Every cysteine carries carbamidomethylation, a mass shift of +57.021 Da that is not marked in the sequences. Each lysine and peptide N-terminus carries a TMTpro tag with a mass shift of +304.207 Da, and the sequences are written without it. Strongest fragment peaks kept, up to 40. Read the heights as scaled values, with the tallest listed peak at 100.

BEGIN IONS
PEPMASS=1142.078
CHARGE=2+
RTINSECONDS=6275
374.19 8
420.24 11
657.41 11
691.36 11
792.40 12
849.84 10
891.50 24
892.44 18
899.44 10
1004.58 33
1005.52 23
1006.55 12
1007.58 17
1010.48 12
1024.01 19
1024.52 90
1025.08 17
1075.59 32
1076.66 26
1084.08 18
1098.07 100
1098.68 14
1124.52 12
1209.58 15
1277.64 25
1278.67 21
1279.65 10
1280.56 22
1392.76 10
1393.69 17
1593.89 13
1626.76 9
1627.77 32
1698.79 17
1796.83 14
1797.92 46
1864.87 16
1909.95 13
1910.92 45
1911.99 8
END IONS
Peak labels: 374.19 y3 +HFA | 657.41 y6 +AVL | 1392.76 y13 | 420.24 b1 +D | 691.36 b4 +AAE | 792.40 b5 +T | 891.50 b6 +V | 1004.58 b7 +L | 1075.59 b8 +A | 1277.64 b10 +SD | 1626.76 b13 +SFD | 1796.83 b15 +AV | 1909.95 b16 +L | 1024.52 b17++ +H | 1005.52 b7 isotope | 1076.66 b8 isotope | 1278.67 b10 isotope
Candidates:
* DAAETVLASDSFDAVLHFA (confidence 99%)
Mods: only the fixed ones
Elemental formula: C96[13C]7H156N22[15N]2O34
Calculated mass: 2282.1391 Da
Intensity explained: 43%
Bond coverage: 11 of 18
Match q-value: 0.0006
From protein: UDP-glucose 4-epimerase (KY5_0697c, A0A291Q2J6)
Order taken from the database: A2-E4, S9-D10, S11-D13, A14-V15, F18-A19

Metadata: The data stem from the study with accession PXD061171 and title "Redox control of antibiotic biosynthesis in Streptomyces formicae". The sample was taken from Streptomyces formicae. Digestion of the proteins employed trypsin. Acquisition details: instrument Orbitrap Eclipse, fragmentation CID. Fragment m/z values are accurate only to about 0.5.